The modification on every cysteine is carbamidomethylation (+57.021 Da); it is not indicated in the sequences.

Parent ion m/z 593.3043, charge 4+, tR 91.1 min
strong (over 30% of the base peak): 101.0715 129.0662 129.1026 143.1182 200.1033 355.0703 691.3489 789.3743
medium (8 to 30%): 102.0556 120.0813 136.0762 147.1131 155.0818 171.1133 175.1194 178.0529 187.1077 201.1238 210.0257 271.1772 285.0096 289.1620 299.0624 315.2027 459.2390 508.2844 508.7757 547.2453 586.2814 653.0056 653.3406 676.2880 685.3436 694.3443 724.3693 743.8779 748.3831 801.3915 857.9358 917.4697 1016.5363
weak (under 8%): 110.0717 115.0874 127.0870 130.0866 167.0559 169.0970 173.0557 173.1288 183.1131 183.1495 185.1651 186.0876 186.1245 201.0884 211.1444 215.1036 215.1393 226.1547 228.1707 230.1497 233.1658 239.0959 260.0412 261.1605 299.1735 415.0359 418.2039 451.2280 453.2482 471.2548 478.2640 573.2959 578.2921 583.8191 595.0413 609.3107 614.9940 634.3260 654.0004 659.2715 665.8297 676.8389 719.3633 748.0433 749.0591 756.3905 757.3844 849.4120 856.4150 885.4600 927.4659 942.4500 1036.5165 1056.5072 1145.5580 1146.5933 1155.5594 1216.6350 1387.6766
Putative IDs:
1) GAAVDGGKLDVGNAEVKLEEENR (confident)
Modified residues: none; Elemental formula: C98H164N30O38; Matched intensity: 58%; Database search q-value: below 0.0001; Source protein: B-cell receptor-associated protein 31 (BCAP31, P51572); Protein positions: 160-182; Observed mass: 2369.188 Da; Order not shown by the fragments: G1-A2, N13-A14
Ions assigned: 175.1194 y_1, 289.1620 y_2, 418.2039 y_3, 547.2453 y_4, 676.2880 y_5, 789.3743 y_6, 917.4697 y_7, 459.2390 y_7^2, 1016.5363 y_8, 508.7757 y_8^2, 573.2959 y_9^2, 665.8297 y_11^2, 1387.6766 y_12, 694.3443 y_12^2, 743.8779 y_13^2, 801.3915 y_14^2, 857.9358 y_15^2, 614.9940 y_16^3, 653.0056 y_18^3, 1036.5165 y_19^2, 691.3489 y_19^3, 724.3693 y_20^3, 748.0433 y_21^3, 129.0662 b_2, 200.1033 b_3, 299.1735 b_4, 659.2715 y_5-NH3, 685.3436 y_12-H2O^2, 849.4120 y_15-NH3^2, 101.0715 a_2, 271.1772 a_4, 143.1182 int AV-CO, 171.1133 int AV, 173.0557 int DG, 186.0876 int NA, 186.1245 int GK, 187.1077 int VD-CO, 201.0884 int AE, 215.1036 int VD, 228.1707 int VK, 102.0556 imm. E, 653.3406 y_18^3+i, 748.3831 y_21^3+i

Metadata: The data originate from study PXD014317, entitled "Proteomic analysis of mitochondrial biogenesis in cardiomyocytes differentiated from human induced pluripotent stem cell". Organisms in this study: Homo sapiens and Mus musculus. Sample details: material: iPSC-derived cardiomyocytes; time: day 39 of differentiation; extract: mitochondria-enriched protein extract. The digesting enzyme was trypsin. Mass spectrometer used: Q Exactive.